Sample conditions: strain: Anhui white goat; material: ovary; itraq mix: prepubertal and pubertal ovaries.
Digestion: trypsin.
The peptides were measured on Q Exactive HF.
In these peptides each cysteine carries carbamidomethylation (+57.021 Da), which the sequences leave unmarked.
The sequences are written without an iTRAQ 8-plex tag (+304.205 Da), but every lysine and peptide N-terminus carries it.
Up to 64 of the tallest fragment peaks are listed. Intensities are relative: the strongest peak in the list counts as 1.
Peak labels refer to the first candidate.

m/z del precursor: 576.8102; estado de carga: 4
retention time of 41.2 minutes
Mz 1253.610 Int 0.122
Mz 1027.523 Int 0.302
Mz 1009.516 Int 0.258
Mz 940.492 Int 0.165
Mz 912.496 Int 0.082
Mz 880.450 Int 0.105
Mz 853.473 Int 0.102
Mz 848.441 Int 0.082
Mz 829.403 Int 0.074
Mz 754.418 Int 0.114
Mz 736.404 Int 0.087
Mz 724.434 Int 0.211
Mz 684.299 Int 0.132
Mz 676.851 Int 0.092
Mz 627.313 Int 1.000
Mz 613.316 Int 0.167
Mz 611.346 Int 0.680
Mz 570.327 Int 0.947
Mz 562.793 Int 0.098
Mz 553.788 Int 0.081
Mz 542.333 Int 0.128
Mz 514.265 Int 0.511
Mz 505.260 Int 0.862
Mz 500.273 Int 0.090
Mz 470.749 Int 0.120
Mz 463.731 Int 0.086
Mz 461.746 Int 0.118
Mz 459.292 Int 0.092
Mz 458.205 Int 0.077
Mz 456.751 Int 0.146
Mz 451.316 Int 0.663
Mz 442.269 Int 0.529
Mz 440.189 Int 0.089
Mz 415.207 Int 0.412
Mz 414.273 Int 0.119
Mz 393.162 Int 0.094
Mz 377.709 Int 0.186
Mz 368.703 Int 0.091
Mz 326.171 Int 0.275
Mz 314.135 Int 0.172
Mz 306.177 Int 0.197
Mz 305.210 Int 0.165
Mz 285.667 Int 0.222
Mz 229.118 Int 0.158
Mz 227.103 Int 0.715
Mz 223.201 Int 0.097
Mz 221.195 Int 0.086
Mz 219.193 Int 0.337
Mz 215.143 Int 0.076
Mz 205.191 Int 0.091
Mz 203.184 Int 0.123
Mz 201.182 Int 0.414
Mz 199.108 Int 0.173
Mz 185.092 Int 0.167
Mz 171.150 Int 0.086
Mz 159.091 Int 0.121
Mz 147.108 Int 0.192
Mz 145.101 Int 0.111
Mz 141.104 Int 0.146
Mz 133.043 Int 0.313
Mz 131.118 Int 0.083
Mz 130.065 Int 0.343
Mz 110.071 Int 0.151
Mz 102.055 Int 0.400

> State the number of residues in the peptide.
The peptide is 14 residues long.

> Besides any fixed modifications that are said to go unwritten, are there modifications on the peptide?
No modifications to list.

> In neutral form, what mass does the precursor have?
That works out to 2303.212 Da: (m/z − 1.00728) × 4.

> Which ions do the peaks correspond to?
[(102.055, "Imm-E"), (110.071, "Imm-H"), (133.043, "Imm-C(cam)"), (159.091, "Imm-W"), (185.092, "int(PS)"), (199.108, "int(PE-CO)"), (227.103, "int(PE)"), (229.118, "int(EV)"), (285.667, "b(2)++"), (305.210, "intact tag"), (306.177, "y(2)++"), (314.135, "int(SPE)"), (326.171, "int(PEV)"), (368.703, "b(4)-H2O++"), (377.709, "b(4)++"), (414.273, "a(1)+"), (442.269, "b(1)+"), (451.316, "y(1)+"), (458.205, "int(PSWS)"), (461.746, "b(5)-H2O++"), (470.749, "b(5)++"), (505.260, "b(6)-H2O++"), (514.265, "b(6)++"), (542.333, "a(2)+"), (553.788, "b(7)-H2O++"), (562.793, "b(7)++"), (570.327, "b(2)+"), (611.346, "y(2)+"), (627.313, "b(8)++"), (676.851, "b(9)++"), (684.299, "int(PSWSPE)"), (724.434, "y(3)+"), (736.404, "b(4)-H2O+"), (754.418, "b(4)+"), (853.473, "y(4)+"), (912.496, "a(5)+"), (940.492, "b(5)+"), (1009.516, "b(6)-H2O+"), (1027.523, "b(6)+"), (1253.610, "b(8)+")]

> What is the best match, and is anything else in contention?
HQPSWSPEVVELCK [secure]

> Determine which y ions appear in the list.
y1, y2, y3 and y4.